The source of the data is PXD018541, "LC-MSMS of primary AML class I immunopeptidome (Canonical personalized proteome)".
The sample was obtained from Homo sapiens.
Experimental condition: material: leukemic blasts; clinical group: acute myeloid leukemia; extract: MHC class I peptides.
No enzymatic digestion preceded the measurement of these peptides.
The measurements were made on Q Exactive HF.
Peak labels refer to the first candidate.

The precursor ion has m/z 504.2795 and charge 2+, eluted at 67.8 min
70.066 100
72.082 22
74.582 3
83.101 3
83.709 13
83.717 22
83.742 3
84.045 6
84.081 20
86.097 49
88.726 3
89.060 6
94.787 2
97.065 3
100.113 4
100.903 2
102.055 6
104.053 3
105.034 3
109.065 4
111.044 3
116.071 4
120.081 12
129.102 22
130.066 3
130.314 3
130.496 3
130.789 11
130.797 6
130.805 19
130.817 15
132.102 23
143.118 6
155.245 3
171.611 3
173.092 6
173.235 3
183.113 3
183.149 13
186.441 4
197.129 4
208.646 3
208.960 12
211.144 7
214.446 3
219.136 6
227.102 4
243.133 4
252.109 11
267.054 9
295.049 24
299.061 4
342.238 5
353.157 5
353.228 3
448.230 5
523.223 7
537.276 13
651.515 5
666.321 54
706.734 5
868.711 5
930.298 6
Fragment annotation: 70.066 is imm. P, 666.321 is b6, 86.097 is imm. L/I, 132.102 is y1, 183.149 is internal PI-CO, 537.276 is b5, 252.109 is b2, 211.144 is internal PI, 102.055 is imm. E, 84.045 is imm. E-H2O, 353.157 is b3, 342.238 is y3, 448.230 is b4-H2O, 227.102 is internal EP
Proposed peptide: NHTLAEPIL, probability 0.99
Modified residues: none; Precursor mass error: -0.3 ppm; Matched intensity: 47%; Bond coverage: 5 of 8; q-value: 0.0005; Order not fixed by the main ion series: N1-H2, L4-A5, P7-I8